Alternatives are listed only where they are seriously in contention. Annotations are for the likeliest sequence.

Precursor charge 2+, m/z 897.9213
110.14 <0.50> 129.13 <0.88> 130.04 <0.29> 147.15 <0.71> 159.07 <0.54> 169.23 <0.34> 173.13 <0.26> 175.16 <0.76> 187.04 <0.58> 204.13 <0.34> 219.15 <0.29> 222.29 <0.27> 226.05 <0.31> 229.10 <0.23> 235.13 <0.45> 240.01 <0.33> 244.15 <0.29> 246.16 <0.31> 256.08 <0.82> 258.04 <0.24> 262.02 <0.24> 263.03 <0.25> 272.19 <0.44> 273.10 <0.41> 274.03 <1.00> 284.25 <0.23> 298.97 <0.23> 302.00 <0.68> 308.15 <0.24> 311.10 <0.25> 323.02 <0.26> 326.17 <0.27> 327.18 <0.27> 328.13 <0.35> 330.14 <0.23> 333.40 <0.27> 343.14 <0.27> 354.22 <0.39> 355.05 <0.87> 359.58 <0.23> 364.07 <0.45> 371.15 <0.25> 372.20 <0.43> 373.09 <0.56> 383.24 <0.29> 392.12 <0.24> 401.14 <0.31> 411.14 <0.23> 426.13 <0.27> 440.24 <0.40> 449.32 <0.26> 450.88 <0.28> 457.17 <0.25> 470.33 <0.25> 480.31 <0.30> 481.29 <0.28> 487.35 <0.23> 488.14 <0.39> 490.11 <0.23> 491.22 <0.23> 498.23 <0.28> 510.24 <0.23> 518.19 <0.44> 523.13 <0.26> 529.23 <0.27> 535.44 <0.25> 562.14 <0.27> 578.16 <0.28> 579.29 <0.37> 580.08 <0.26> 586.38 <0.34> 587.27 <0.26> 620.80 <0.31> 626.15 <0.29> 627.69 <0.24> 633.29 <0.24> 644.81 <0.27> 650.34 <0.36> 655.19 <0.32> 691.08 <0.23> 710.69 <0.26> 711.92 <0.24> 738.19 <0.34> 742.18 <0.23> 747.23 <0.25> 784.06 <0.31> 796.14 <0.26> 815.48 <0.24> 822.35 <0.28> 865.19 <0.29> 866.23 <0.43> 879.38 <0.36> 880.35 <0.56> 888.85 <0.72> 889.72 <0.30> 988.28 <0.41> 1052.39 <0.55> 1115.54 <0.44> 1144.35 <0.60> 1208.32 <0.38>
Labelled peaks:
y1 +K: 147.15
y2 +V: 246.16
y5 +GQS: 518.19
y6 +H: 655.19
y9 +SYM[Oxidation]: 1052.39
b2 +DA: 187.04
b3 +S: 274.03
b4 +V: 373.09
b5 +D: 488.14
y2-NH3: 229.10
b4-H2O: 355.05
b7-H2O: 626.15
a2: 159.07
parent-H2O++: 888.85
imm H: 110.14
First choice: DASVDVGVSYM[Oxidation]HGQSVK
Posterior probability: 0.99
Lower-ranked matches: -
Calculated mass: 1793.8254 Da; Error: +1.5 ppm; Observed mass: 1793.828 Da; Order taken from the database: D1-A2, V6-V8, S9-M11, G13-S15

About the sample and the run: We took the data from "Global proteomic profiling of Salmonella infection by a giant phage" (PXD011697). Biological source: Salmonella phage SPN3US. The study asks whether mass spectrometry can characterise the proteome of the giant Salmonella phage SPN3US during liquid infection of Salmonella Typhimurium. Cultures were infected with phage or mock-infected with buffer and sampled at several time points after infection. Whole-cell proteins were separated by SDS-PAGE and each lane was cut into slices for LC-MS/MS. Experimental condition: material: cells; medium: M9CA medium with glucose. Digestion enzyme: trypsin. These spectra were measured on Orbitrap Fusion Lumos. Fragment masses are of low resolution, good to about 0.5 m/z.